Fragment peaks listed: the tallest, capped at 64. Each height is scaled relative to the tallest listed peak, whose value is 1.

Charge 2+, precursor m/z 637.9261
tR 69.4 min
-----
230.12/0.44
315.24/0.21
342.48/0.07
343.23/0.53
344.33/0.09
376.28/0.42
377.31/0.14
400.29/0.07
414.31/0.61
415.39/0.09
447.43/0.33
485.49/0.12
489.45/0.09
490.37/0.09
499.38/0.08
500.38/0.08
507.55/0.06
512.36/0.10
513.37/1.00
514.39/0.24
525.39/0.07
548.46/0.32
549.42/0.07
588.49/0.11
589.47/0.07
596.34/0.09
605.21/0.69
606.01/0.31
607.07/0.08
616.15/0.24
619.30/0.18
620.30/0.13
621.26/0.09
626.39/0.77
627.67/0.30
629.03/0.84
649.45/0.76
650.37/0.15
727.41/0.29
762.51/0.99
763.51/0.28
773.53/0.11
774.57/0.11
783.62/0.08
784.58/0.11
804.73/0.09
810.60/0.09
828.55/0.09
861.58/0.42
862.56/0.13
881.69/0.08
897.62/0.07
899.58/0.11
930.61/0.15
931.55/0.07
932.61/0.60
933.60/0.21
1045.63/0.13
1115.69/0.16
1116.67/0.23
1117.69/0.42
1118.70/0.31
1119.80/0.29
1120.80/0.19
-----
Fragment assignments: 376.28 -> y1 +K(tmt) | 447.43 -> y2 +A | 548.46 -> y3 +T | 649.45 -> y4 +T | 762.51 -> y5 +I | 861.58 -> y6 +V | 932.61 -> y7 +A | 343.23 -> b1 +(tmt)-L | 414.31 -> b2 +A | 513.37 -> b3 +V | 626.39 -> b4 +I | 727.41 -> b5 +T | 828.55 -> b6 +T | 899.58 -> b7 +A | 810.60 -> b6-H2O | 881.69 -> b7-H2O | 315.24 -> a1 | 485.49 -> a3 | 629.03 -> precursor-H2O++ | 377.31 -> y1 M+1 | 415.39 -> b2 M+1 | 514.39 -> b3 M+1 | 549.42 -> y3 M+1 | 650.37 -> y4 M+1 | 763.51 -> y5 M+1 | 862.56 -> y6 M+1 | 933.60 -> y7 M+1
Best match: (tmt)-LAVITTAK(tmt)
Assignment confidence: 0.99
Molecular formula: C53[13C]8H109N11[15N]2O15
Mass error: +0.1 ppm
Matched intensity: 62%
Backbone bonds with an ion: 7 of 7
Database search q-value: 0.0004
Protein: HTH-type transcriptional activator CmpR (cmpR, Q9F1R2)
Location: 98-105
Organism: Synechococcus elongatus
Precursor neutral mass: 1273.838 Da
Residues whose order the peaks leave open: none

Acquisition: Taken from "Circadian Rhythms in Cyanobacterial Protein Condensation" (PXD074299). The analysed material came from Synechococcus elongatus PCC 7942 = FACHB-805. The sample: strain: PCC 7942; time: dusk; extract: soluble supernatant fraction. The proteins were cleaved with trypsin. Setup: Orbitrap Fusion Lumos, CID. Expect fragment mass errors of up to 0.5 m/z.